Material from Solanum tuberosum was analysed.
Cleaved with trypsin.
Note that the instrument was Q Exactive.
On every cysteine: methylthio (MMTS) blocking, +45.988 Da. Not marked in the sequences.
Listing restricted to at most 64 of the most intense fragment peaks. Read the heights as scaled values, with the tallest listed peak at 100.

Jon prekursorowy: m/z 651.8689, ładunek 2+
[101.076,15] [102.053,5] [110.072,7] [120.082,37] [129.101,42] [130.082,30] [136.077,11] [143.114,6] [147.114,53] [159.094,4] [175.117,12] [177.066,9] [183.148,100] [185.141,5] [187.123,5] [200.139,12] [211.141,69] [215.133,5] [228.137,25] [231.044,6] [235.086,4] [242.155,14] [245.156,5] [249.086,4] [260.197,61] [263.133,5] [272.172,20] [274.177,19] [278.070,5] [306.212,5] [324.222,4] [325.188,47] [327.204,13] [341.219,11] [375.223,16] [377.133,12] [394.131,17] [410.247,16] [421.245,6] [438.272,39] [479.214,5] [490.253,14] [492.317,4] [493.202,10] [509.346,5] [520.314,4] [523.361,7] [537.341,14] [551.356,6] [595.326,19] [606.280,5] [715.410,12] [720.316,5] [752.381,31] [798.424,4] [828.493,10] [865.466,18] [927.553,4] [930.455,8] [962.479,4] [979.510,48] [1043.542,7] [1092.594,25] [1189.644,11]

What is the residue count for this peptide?
Peptide length = 11 residues.

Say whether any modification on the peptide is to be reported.
No, none.

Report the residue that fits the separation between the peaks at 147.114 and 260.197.
gap=113.083; residue=leucine or isoleucine (L/I); residue mass=113.084

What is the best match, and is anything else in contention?
IPLNLVYDDIK
Chance of being right: 0.99

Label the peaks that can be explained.
129.101 y1-18
136.077 immonium Y
147.114 y1
183.148 a2
211.141 b2
260.197 y2
325.188 int PLN
327.204 int NLV
341.219 int LNL
375.223 y3
421.245 b4-17
438.272 b4
490.253 y4
523.361 a5
537.341 int PLNLV
551.356 b5
595.326 y10^2
752.381 y6
865.466 y7
962.479 y8-17
979.510 y8
1043.542 b9
1092.594 y9
1189.644 y10

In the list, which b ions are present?
b2, b4, b5 and b9.